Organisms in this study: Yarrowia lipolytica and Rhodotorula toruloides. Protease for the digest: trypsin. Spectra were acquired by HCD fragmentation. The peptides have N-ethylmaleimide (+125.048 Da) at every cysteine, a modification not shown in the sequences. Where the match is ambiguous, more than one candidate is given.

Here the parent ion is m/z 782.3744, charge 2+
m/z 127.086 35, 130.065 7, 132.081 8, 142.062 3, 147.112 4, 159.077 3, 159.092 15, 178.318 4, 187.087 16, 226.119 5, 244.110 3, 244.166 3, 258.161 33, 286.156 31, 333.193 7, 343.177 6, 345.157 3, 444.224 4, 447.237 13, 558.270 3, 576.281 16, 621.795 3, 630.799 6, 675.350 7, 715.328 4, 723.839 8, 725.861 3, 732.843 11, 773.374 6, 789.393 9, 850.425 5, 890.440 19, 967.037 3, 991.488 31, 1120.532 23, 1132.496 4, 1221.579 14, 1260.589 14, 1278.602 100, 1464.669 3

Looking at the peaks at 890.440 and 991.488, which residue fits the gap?
It works out to 101.048, which fits threonine (T) (residue mass 101.048).

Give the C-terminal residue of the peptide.
K = lysine.

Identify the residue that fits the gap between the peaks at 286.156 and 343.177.
Gap: 57.021 | Match: glycine (G) | Residue mass: 57.021

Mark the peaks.
147.112,y1
333.193,y2
447.237,y3
576.281,y4
675.350,y5
789.393,y6
890.440,y7
991.488,y8
1120.532,y9
1221.579,y10
1278.602,y11
1464.669,y12
732.843,y12++
286.156,b2
343.177,b3
444.224,b4
558.270,y4-H2O
1260.589,y11-H2O
630.799,y11-H2O++
723.839,y12-H2O++
258.161,a2
773.374,parent-H2O++
159.077,internal GT
244.110,internal WG
345.157,internal WGT
159.092,Imm-W

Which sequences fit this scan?
* VWGTETTNVENWK (99%)

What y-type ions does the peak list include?
y1, y2, y3, y4, y5, y6, y7, y8, y9, y10, y11 and y12.